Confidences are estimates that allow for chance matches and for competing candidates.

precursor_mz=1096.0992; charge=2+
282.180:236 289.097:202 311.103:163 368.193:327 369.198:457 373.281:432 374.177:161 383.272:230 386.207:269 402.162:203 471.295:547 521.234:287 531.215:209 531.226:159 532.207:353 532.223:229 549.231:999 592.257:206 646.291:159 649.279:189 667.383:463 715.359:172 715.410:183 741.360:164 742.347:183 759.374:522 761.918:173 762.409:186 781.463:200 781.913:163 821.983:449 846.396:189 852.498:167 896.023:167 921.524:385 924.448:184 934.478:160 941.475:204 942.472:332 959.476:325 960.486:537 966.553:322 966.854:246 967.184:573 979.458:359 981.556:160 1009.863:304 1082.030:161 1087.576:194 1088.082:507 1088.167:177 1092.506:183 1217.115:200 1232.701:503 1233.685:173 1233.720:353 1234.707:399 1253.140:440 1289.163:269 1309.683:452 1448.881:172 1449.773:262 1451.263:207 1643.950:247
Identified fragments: 373.281 -> y3 | 921.524 -> y7 | 1232.701 -> y10 | 821.983 -> y14++ | 402.162 -> b4 | 549.231 -> b5 | 646.291 -> b6 | 759.374 -> b7 | 846.396 -> b8 | 959.476 -> b9 | 531.215 -> b5-H2O | 532.207 -> b5-NH3 | 741.360 -> b7-H2O | 742.347 -> b7-NH3 | 941.475 -> b9-H2O | 942.472 -> b9-NH3 | 521.234 -> a5 | 1087.576 -> precursor-NH3++
Candidate sequences:
- TEGNFPLSLPTIFC(cam)QIILK (confidence 90%)
Monoisotopic mass: 2190.1759 Da; Mass error: +3.6 ppm; Order taken from the database: T1-N4, P10-I12, F13-I16, I17-K19

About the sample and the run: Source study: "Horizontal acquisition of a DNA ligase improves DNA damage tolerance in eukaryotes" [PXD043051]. The sample comes from Adineta vaga. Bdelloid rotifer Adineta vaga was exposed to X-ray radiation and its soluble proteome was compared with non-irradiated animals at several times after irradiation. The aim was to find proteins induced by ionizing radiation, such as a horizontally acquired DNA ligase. Conditions of this sample: material: whole animal soluble protein extract. Protease used: trypsin. Spectrometer: timsTOF Pro.